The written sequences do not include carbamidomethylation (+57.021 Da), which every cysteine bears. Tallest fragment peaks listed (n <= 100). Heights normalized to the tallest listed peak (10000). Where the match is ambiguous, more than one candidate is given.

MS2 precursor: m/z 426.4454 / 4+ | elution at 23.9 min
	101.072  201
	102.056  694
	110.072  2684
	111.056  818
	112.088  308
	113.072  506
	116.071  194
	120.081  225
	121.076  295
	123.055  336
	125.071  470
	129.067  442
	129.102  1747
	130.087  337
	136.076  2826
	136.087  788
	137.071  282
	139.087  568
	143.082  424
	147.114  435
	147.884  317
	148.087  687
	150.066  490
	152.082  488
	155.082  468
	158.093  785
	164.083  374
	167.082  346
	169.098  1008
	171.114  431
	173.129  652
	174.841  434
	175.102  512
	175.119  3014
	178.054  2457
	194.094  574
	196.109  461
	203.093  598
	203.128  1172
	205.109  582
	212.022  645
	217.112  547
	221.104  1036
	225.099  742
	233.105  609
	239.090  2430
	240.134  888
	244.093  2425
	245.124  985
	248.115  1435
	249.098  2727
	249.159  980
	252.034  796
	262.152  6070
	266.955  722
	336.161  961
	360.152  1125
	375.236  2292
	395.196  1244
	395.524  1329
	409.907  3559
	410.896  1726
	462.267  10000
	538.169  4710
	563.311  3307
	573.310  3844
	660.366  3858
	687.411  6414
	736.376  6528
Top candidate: QHCEYSHTPTSLSR
ID confidence: strong
Also possible: none
Modifications: only the fixed ones; Monoisotopic mass: 1701.7529 Da; Error: -0.2 ppm; Bond coverage: 6 of 13; From protein: Mitochondrial cardiolipin hydrolase (CHLREDRAFT_190403, A8IW99); Stretches of unproven order: Q1-T8
Interpreted peaks: 101.072 -> a1, 102.056 -> immonium E, 110.072 -> immonium H, 112.088 -> immonium R-NH3, 136.076 -> immonium Y, 158.093 -> y1-NH3, 175.119 -> y1, 225.099 -> int. SH, 245.124 -> y2-NH3, 248.115 -> b2-H2O, 249.098 -> b2-NH3, 262.152 -> y2, 375.236 -> y3, 462.267 -> y4, 538.169 -> b4-NH3, 563.311 -> y5, 660.366 -> y6

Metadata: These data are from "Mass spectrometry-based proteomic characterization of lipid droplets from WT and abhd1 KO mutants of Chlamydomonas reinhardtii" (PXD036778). Sample: Chlamydomonas reinhardtii. The sample: material: isolated lipid droplets; treatment: nitrogen starvation; genotype: wild type. Protein digestion was performed with trypsin. Spectra were acquired on Q Exactive HF.